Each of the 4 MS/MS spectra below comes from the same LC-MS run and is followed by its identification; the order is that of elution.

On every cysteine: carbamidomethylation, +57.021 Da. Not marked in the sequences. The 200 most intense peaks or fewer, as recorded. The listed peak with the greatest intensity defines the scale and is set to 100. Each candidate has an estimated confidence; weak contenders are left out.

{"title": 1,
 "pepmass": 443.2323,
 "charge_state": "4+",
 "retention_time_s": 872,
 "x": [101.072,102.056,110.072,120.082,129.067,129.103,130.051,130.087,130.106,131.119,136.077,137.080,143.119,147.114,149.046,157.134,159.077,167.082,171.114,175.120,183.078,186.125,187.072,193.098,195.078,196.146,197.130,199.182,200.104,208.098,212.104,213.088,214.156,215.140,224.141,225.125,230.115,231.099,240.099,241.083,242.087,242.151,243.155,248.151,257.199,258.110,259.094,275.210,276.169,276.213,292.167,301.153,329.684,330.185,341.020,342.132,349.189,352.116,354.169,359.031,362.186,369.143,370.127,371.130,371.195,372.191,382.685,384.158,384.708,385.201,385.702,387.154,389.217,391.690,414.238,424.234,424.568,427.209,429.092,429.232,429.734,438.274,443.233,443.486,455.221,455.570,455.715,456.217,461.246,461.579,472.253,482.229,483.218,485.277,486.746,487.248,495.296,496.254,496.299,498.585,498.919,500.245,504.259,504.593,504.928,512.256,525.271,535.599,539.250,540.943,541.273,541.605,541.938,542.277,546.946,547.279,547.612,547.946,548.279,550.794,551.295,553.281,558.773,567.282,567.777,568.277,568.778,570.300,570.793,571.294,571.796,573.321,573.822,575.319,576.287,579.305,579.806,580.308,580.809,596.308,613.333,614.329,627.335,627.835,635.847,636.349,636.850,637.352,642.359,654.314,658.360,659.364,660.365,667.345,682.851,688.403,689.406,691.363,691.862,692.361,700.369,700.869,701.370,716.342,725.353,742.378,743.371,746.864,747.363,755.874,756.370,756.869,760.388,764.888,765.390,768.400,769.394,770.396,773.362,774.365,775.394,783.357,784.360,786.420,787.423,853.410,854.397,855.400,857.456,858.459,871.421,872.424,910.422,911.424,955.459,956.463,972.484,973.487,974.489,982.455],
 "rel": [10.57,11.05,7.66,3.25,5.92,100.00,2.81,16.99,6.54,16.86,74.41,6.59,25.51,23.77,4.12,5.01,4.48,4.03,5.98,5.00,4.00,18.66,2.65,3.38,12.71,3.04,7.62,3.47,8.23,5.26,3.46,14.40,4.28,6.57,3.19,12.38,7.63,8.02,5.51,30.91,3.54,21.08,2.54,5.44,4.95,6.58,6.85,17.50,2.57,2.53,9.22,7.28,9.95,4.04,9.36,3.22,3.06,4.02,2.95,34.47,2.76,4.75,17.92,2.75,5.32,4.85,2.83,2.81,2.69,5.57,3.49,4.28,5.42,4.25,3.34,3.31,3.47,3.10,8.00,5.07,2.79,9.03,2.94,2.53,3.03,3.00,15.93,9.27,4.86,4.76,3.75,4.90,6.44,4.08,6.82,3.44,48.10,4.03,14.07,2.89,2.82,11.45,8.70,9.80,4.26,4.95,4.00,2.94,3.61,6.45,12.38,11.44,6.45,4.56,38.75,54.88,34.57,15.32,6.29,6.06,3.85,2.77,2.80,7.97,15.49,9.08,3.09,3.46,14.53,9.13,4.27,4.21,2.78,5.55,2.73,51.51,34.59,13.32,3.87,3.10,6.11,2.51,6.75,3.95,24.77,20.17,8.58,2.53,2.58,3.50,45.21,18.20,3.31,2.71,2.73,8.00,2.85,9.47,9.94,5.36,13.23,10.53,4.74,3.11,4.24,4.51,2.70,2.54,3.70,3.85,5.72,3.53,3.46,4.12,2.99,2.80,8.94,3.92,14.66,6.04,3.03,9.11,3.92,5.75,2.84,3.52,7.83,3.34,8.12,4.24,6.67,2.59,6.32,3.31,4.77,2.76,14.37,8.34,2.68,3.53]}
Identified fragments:
imm Q: 101.072
imm E: 102.056
y1-H2O: 129.103
y1-NH3: 130.087
y1-H2O 13C: 130.106
imm Y: 136.077
imm Y 13C: 137.080
int. LG-CO: 143.119
y1: 147.114
int. DA-CO: 159.077
int. LG: 171.114
int. GK: 186.125
int. DA: 187.072
int. AQ: 200.104
a2: 214.156
b2-H2O: 224.141
b2-NH3: 225.125
int. QE-CO: 230.115
int. EE-CO: 231.099
int. QE-H2O: 240.099
int. EE-H2O: 241.083
int. EE-H2O 13C: 242.087
b2: 242.151
b2 13C: 243.155
y4++: 248.151
y2-H2O: 257.199
int. QE: 258.110
int. EE: 259.094
y2: 275.210
y2 13C: 276.213
int. YK: 292.167
int. GKD: 301.153
y5++: 329.684
y5++ 13C: 330.185
int. GYK: 349.189
b3-NH3: 354.169
int. QEE-H2O: 369.143
b3: 371.195
int. GKDA: 372.191
int. YGY: 384.158
y6-NH3++: 385.201
y6-NH3++ 13C: 385.702
int. QEE: 387.154
int. LGKD: 414.238
y11+++: 424.234
y11+++ 13C: 424.568
y7++: 429.232
y7++ 13C: 429.734
y3: 438.274
p++++: 443.233
p++++ 13C: 443.486
b4-H2O: 482.229
y8++: 486.746
y8++ 13C: 487.248
y4: 495.296
y4 13C: 496.299
int. YGYK: 512.256
y9++: 550.794
y9++ 13C: 551.295
y10-H2O++: 570.300
y10-NH3++: 570.793
y10-NH3++ 13C: 571.294
y10-NH3++ 13C2: 571.796
y10++: 579.305
y10++ 13C: 579.806
y10++ 13C2: 580.308
y10++ 13C3: 580.809
y11-NH3++: 627.335
y11-NH3++ 13C: 627.835
y11++: 635.847
y11++ 13C: 636.349
y11++ 13C2: 636.850
y11++ 13C3: 637.352
y5: 658.360
y5 13C: 659.364
y5 13C2: 660.365
y12-H2O++: 691.363
y12-NH3++: 691.862
y12-NH3++ 13C: 692.361
y12++: 700.369
y12++ 13C: 700.869
y12++ 13C2: 701.370
y13++: 764.888
y13++ 13C: 765.390
y6-NH3: 769.394
y6-NH3 13C: 770.396
y6: 786.420
y6 13C: 787.423
y7: 857.456
y7 13C: 858.459
y8-NH3: 955.459
y8-NH3 13C: 956.463
y8: 972.484
y8 13C: 973.487
y8 13C2: 974.489
Leading candidate: IQEELGKDAQYGYKK (prob. 0.99)
Chemical formula: C79H124N20O26 | Calculated monoisotopic mass: 1768.8996 Da | Precursor error: +0.3 ppm | Explained intensity: 59%

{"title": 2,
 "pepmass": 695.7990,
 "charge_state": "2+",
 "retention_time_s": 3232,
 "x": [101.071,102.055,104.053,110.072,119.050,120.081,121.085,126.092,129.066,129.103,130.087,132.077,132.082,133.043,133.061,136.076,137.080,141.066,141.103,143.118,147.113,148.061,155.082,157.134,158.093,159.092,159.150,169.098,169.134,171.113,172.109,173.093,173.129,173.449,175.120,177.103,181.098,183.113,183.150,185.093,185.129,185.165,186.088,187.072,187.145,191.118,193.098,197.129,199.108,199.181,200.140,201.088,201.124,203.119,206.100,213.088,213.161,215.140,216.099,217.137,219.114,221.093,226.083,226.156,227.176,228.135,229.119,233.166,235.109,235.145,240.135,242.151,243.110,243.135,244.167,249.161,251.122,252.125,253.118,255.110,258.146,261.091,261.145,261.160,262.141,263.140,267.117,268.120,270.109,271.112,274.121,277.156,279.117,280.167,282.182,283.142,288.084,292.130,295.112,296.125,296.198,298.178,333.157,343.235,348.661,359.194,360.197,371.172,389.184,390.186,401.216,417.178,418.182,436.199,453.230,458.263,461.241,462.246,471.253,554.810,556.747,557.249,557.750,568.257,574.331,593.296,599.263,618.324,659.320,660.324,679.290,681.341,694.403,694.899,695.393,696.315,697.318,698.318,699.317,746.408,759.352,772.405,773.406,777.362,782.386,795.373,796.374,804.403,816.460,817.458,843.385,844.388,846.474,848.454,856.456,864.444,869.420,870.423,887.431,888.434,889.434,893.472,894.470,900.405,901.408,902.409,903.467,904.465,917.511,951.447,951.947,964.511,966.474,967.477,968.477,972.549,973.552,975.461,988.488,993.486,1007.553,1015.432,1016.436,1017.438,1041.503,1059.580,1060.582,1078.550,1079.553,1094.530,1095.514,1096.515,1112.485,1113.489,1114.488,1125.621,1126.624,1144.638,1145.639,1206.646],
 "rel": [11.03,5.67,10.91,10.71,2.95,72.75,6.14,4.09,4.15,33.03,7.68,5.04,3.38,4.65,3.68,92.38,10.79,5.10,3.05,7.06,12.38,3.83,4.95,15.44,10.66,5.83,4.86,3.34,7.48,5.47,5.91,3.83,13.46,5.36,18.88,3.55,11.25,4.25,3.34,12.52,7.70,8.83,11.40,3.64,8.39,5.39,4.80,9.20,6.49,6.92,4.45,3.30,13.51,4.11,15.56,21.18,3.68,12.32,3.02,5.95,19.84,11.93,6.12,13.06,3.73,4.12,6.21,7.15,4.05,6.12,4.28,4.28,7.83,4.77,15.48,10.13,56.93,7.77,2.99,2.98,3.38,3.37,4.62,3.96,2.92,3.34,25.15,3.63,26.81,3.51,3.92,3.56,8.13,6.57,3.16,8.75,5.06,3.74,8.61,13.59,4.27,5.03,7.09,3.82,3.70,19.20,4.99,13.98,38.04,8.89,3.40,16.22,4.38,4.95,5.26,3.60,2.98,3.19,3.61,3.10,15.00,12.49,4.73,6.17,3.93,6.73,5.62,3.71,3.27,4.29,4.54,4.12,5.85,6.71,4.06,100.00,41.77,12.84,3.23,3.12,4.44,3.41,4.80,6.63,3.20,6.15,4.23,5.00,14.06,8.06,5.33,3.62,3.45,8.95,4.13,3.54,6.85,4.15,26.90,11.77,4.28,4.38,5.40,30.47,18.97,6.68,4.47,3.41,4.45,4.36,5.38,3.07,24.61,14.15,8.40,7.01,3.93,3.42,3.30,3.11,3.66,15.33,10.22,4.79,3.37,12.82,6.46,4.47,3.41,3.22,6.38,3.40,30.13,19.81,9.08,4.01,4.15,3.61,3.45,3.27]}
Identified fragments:
imm M: 104.053
imm F: 120.081
imm F 13C: 121.085
imm C(cam): 133.043
imm Y: 136.076
imm Y 13C: 137.080
y1-NH3: 158.093
y1: 175.120
a2: 251.122
a2 13C: 252.125
int. PDG: 270.109
int. PDG 13C: 271.112
b2: 279.117
y5++: 348.661
int. FPDG: 417.178
int. FPDG 13C: 418.182
y3: 436.199
y9++: 556.747
y9++ 13C: 557.249
y9++ 13C2: 557.750
y4: 599.263
y5-NH3: 679.290
y6: 843.385
y6 13C: 844.388
y7: 900.405
y7 13C: 901.408
y7 13C2: 902.409
y8: 1015.432
y8 13C: 1016.436
y8 13C2: 1017.438
y9: 1112.485
y9 13C: 1113.489
y9 13C2: 1114.488
Leading candidate: MFPDGFPYTCR (prob. 0.99)
Chemical formula: C63H87N15O17S2 | Calculated monoisotopic mass: 1389.5846 Da | Precursor error: -0.8 ppm | Explained intensity: 30%
Another precursor seems to contribute: YMEPSTIDMFR [z=2] - b2 295.112, y3 453.230, y4 568.257, y5 681.341, y6 782.386, y7 869.420, y8 966.474, y9 1095.514

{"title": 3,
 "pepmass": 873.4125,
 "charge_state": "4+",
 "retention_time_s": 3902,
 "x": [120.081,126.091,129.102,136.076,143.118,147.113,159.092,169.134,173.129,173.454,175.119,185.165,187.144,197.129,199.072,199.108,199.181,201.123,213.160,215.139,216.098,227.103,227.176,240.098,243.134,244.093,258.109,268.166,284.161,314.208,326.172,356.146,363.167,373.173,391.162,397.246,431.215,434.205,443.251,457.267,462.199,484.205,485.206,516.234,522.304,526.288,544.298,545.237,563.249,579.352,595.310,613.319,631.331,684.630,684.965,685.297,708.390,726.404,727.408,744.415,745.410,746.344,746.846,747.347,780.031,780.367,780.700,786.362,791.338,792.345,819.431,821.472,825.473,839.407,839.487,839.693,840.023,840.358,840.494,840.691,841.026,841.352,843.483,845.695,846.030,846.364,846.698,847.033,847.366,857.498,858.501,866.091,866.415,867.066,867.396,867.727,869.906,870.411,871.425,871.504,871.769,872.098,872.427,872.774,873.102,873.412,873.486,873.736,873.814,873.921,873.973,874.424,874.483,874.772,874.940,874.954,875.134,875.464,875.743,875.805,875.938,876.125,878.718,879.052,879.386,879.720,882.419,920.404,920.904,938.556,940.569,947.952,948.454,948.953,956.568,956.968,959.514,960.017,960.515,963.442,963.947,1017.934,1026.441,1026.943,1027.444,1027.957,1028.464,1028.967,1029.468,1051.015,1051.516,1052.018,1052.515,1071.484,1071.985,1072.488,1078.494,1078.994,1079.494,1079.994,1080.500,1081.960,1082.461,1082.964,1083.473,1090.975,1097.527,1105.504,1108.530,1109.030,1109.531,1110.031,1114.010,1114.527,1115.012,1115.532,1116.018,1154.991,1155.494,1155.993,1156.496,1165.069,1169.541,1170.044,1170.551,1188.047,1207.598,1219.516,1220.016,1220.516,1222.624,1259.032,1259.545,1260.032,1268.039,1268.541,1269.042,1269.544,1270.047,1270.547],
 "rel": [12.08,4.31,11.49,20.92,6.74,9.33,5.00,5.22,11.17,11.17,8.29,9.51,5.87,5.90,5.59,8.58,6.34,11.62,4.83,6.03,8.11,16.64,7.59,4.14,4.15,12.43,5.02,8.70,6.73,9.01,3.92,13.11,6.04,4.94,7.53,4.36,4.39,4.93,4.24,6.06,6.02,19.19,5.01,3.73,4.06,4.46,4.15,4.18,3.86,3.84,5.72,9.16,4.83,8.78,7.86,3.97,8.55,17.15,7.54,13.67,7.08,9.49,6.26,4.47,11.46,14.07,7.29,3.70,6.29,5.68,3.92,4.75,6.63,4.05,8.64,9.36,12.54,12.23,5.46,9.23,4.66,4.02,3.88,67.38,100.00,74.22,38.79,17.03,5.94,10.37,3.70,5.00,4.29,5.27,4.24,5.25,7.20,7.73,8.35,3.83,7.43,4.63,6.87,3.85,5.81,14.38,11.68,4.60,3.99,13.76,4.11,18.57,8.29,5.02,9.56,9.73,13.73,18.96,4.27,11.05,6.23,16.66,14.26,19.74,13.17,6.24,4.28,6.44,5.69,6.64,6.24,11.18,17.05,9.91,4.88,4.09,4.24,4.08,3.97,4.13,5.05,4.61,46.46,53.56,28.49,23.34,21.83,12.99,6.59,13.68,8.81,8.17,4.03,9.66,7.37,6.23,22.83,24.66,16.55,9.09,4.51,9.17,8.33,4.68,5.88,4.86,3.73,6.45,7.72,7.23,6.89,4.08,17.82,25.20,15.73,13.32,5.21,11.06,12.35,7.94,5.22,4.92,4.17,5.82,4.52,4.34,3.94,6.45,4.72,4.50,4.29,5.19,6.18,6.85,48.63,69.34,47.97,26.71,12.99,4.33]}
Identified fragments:
y1-H2O: 129.102
imm Y: 136.076
y1: 147.113
a2: 173.129
b2: 201.123
b3-H2O: 284.161
int. SIL: 314.208
int. VPE: 326.172
int. PEE: 356.146
b4-H2O: 397.246
int. STLE: 431.215
int. LESI: 443.251
int. PEEQ: 484.205
int. PEEQ 13C: 485.206
b5-H2O: 526.288
b5: 544.298
b6-H2O: 613.319
b6: 631.331
y17+++: 684.630
y17+++ 13C: 684.965
y17+++ 13C2: 685.297
b7-H2O: 726.404
b7-H2O 13C: 727.408
b7: 744.415
y6: 839.407
b8-H2O: 839.487
y21+++: 845.695
y21+++ 13C: 846.030
y21+++ 13C2: 846.364
y21+++ 13C3: 846.698
b8: 857.498
b8 13C: 858.501
p++++: 873.412
y22+++: 878.718
y22+++ 13C: 879.052
y22+++ 13C2: 879.386
y22+++ 13C3: 879.720
y15++: 920.404
y15++ 13C: 920.904
b9-H2O: 938.556
b9: 956.568
y17-NH3++: 1017.934
y17++: 1026.441
y17++ 13C: 1026.943
y17++ 13C2: 1027.444
y18-NH3++: 1081.960
y18-NH3++ 13C: 1082.461
y18-NH3++ 13C2: 1082.964
y18-NH3++ 13C3: 1083.473
y19++: 1154.991
y19++ 13C: 1155.494
y19++ 13C2: 1155.993
y19++ 13C3: 1156.496
y20++: 1219.516
y20++ 13C: 1220.016
y20++ 13C2: 1220.516
y21-H2O++: 1259.032
y21++: 1268.039
y21++ 13C: 1268.541
y21++ 13C2: 1269.042
y21++ 13C3: 1269.544
Leading candidate: LSTLESILVPEEQPDLYGHGNDEDTQYYHK (prob. 0.90)
Chemical formula: C154H228N38O55 | Calculated monoisotopic mass: 3489.6212 Da | Precursor error: -0.1 ppm | Explained intensity: 48%

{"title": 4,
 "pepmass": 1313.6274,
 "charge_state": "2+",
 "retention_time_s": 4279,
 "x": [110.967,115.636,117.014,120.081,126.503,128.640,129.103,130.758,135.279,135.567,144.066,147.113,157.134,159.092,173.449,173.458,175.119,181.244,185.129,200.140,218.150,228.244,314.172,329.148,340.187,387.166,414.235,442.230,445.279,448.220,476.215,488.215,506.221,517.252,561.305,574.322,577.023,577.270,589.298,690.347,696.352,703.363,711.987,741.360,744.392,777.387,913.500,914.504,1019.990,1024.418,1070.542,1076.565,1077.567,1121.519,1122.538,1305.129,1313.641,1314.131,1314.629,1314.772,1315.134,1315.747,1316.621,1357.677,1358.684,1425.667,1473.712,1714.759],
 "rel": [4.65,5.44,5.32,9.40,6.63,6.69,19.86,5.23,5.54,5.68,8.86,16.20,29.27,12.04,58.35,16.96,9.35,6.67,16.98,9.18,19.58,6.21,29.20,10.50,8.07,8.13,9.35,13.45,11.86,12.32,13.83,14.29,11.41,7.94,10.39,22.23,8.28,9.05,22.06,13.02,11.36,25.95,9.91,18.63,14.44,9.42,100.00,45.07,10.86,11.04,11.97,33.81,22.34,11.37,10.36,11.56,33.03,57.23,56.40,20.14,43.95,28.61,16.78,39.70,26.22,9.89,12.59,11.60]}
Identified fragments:
imm F: 120.081
y1-H2O: 129.103
y1: 147.113
a2: 157.134
b2: 185.129
y2-H2O: 200.140
y2: 218.150
b3: 314.172
int. PIE: 340.187
a5: 414.235
b5: 442.230
y4: 445.279
a6: 561.305
y5: 574.322
b6: 589.298
b7: 690.347
y6: 703.363
y8: 913.500
y8 13C: 914.504
y9: 1076.565
y9 13C: 1077.567
y20++: 1121.519
p-NH3++: 1305.129
y12: 1357.677
y12 13C: 1358.684
Leading candidate: AIEAGFTSVMFDGSHYPIEENIAK (prob. 0.99)
Chemical formula: C118H176N28O38S | Calculated monoisotopic mass: 2625.2421 Da | Precursor error: -0.7 ppm | Explained intensity: 47%

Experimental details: The sample: organism: mouse cecal microbiota; treatment: 100% U-13C glucose labelling; medium: deoxygenated M9 medium with 0.3 g/L sodium thioglycolate; setting: anaerobic incubation. The peptides come from proteins digested with trypsin. Setup: Orbitrap Fusion Lumos, HCD.